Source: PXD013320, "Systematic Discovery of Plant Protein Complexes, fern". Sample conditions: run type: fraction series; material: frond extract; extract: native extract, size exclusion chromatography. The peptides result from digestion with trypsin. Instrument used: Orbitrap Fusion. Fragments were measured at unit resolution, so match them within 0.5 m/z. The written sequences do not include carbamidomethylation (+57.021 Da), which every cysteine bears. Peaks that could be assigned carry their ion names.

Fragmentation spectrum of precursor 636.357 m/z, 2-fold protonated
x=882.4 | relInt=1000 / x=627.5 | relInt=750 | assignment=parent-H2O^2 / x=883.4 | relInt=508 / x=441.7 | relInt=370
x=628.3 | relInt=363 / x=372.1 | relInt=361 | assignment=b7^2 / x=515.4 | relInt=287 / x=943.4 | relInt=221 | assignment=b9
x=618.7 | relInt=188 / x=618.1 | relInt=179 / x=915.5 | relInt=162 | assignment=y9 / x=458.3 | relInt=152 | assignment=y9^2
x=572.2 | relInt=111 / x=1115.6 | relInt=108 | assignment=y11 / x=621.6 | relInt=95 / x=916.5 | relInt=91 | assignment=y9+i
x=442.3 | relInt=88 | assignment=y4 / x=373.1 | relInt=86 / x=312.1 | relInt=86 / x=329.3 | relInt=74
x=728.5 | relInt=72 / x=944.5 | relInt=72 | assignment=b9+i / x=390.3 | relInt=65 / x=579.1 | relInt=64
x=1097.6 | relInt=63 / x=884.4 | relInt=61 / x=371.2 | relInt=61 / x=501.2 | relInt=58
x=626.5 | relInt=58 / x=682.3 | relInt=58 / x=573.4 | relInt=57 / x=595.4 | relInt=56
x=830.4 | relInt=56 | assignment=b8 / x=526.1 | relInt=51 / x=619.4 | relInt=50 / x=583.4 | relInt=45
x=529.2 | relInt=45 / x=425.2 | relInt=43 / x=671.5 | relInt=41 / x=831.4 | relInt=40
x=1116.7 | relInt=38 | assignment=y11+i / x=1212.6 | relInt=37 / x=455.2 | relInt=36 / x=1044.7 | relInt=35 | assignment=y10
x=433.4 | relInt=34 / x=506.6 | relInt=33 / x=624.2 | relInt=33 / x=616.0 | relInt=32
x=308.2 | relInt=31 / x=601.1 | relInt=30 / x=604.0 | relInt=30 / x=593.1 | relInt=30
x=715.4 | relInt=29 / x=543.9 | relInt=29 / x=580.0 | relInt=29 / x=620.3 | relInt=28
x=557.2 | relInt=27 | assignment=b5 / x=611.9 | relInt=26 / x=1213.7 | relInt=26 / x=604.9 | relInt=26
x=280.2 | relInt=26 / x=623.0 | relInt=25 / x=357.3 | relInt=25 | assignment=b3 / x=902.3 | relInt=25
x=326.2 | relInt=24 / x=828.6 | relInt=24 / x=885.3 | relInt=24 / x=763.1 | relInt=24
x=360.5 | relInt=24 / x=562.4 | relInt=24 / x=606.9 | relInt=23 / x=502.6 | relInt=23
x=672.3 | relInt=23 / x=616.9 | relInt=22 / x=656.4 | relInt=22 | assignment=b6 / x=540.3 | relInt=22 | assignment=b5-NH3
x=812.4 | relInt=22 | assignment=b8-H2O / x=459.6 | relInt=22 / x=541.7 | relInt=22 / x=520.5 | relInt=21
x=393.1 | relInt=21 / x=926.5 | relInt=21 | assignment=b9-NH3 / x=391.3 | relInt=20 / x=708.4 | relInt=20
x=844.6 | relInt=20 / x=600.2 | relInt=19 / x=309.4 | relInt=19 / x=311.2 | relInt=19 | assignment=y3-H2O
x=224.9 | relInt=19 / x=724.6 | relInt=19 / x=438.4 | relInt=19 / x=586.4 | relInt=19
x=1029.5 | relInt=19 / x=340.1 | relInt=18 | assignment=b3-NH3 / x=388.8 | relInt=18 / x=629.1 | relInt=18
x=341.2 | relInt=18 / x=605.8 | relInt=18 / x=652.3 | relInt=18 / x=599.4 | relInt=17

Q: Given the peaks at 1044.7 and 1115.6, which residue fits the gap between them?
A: The separation is 70.9, consistent with alanine (A) at residue mass 71.0.

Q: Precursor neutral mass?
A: A neutral mass of 1270.699 Da follows from (m/z − 1.00728) × 2.

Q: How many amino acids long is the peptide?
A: It contains 12 residues.

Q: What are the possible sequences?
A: RAESIVSSIPGR
Estimated confidence: 99%

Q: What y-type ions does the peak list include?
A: y4, y9, y10 and y11.

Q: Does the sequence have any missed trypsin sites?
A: The peptide has 1, after R1.